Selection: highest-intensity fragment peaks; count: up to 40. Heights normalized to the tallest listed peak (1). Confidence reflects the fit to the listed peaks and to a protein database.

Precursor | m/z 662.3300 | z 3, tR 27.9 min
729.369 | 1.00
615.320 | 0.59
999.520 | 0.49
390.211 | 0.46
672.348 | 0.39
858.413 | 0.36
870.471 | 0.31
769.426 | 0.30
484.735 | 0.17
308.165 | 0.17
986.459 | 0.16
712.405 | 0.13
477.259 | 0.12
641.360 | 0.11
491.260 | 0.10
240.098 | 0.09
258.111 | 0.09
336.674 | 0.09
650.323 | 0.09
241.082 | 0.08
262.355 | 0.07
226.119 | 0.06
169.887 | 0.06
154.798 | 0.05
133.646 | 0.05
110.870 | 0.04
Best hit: LRIEEAGTEQEGGPQGGTR (secure, 99%)
Molecular formula: C80H133N27O32; Calculated mass: 1983.9610 Da; Share of listed intensity explained: 90%; Source protein: KN motif and ankyrin repeat domain-containing protein 4 (KANK4, Q5T7N3); Stretches of unproven order: L1-E5, P14-Q15, G16-R19
Marked peaks:
729.369 | 1.00 [y8]
615.320 | 0.59 [y6]
999.520 | 0.49 [b9]
390.211 | 0.46 [y4]
672.348 | 0.39 [y7]
858.413 | 0.36 [y9]
870.471 | 0.31 [b8]
769.426 | 0.30 [b7]
484.735 | 0.17 [y10-H2O++]
308.165 | 0.17 [y6++]
986.459 | 0.16 [y10]
712.405 | 0.13 [b6]
477.259 | 0.12 [unknown]
641.360 | 0.11 [b5]
491.260 | 0.10 [b9-H2O++]
240.098 | 0.09 [int(EQ-H2O)]
258.111 | 0.09 [int(EQ)]
336.674 | 0.09 [y7++]
650.323 | 0.09 [unknown]
241.082 | 0.08 [unknown]
262.355 | 0.07 [unknown]
226.119 | 0.06 [int(PQ)]
169.887 | 0.06 [unknown]
154.798 | 0.05 [unknown]
133.646 | 0.05 [unknown]
110.870 | 0.04 [unknown]

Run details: The biological source of the sample is Homo sapiens. Method used for fragmentation: HCD.